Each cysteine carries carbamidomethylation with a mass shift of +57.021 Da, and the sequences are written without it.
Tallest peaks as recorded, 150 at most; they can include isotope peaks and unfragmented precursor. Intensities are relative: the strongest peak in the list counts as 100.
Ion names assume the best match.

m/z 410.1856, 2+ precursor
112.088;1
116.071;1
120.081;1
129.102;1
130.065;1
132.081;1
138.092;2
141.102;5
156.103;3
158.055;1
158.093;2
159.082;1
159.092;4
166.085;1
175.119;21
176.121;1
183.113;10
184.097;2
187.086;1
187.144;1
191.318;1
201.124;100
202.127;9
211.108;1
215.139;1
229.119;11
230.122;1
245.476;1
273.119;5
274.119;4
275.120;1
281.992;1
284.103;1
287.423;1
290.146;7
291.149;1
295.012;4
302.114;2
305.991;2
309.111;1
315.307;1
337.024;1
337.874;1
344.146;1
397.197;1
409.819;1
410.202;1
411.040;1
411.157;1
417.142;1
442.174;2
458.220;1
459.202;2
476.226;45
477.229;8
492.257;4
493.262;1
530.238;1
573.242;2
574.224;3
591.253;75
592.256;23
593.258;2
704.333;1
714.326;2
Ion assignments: 175.119 y1 +R, 290.146 y2 +D, 476.226 y3 +W, 591.253 y4 +D, 704.333 y5 +L, 229.119 b2 +DL, 344.146 b3 +D, 158.093 y1-NH3, 273.119 y2-NH3, 458.220 y3-H2O, 459.202 y3-NH3, 573.242 y4-H2O, 574.224 y4-NH3, 211.108 b2-H2O, 201.124 a2, 274.119 int(DW-CO), 302.114 int(DW), 417.142 int(DWD), 112.088 imm(R-NH3), 159.092 imm(W), 176.121 y1 isotope, 202.127 a2 isotope, 230.122 b2 isotope, 275.120 int(DW-CO) isotope, 291.149 y2 isotope, 477.229 y3 isotope, 592.256 y4 isotope, 593.258 y4 2nd isotope
Interpretation: DLDWDR (prob. 0.95)
Molecular formula: C35H50N10O13
Precursor mass error: +0.9 ppm
From protein: RIB43A-like with coiled-coils protein 2 (RIBC2, Q9H4K1)
Taxon: Homo sapiens

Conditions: The sample originates from Homo sapiens. Digestion of the proteins employed trypsin. The experiment used HCD for fragmentation.